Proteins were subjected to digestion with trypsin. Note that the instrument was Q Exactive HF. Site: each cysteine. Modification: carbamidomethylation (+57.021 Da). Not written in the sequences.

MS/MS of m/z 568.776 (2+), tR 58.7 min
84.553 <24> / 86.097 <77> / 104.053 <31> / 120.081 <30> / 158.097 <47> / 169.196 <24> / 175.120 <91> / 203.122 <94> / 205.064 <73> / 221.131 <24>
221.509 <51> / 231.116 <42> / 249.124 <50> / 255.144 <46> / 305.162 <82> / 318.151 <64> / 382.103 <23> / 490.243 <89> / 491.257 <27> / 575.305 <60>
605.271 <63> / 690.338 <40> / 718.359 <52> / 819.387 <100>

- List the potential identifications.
  1) M[Oxidation]GLTLDMSPR	99%

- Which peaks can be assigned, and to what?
  819.39 = y7, 175.12 = y1, 490.24 = y4, 86.10 = imm. L/I, 205.06 = b2, 318.15 = b3, 605.27 = y5, 718.36 = y6, 255.14 = y2-NH3, 104.05 = imm. M